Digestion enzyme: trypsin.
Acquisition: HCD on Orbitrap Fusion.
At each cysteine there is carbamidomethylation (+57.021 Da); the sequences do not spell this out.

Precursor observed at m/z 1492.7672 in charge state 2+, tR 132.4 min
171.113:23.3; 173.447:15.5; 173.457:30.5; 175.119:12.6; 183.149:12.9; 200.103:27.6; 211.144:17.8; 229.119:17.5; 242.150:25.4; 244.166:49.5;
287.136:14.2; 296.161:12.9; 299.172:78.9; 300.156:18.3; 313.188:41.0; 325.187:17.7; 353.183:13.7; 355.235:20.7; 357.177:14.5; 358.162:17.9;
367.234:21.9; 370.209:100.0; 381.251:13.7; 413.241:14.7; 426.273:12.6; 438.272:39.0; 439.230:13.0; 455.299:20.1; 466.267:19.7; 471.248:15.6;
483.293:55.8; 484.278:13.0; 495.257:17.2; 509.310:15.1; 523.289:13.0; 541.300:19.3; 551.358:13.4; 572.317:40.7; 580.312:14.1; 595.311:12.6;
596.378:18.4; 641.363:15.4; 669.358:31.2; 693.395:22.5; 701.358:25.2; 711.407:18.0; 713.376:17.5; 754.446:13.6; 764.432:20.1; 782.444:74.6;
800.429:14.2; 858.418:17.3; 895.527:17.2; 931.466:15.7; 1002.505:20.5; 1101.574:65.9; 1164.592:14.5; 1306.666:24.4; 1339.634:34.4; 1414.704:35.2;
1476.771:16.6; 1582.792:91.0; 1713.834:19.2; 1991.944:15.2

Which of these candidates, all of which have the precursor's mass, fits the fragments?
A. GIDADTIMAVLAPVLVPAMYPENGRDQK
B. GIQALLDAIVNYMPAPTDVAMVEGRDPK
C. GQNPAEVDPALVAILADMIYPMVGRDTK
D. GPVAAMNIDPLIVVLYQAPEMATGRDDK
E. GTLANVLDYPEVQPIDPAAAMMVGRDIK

B
Matched b and y ions by option: 2 for A, 18 for B, 0 for C, 1 for D and 0 for E.

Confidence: firm, 99%
Matched peaks: 244.166 -> y(2), 572.317 -> y(5), 701.358 -> y(6), 800.429 -> y(7), 931.466 -> y(8), 1002.505 -> y(9), 1101.574 -> y(10), 1414.704 -> y(13), 1582.792 -> y(15), 1713.834 -> y(16), 171.113 -> b(2), 299.172 -> b(3), 370.209 -> b(4), 483.293 -> b(5), 596.378 -> b(6), 711.407 -> b(7), 782.444 -> b(8), 895.527 -> b(9), 353.183 -> b(4)-NH3, 466.267 -> b(5)-NH3, 693.395 -> b(7)-H2O, 764.432 -> b(8)-H2O, 455.299 -> a(5), 754.446 -> a(8), 200.103 -> internal-QA, 229.119 -> internal-LD, 242.150 -> internal-IQ, 300.156 -> internal-LDA, 313.188 -> internal-IQA, 413.241 -> internal-ALLD, 426.273 -> internal-IQAL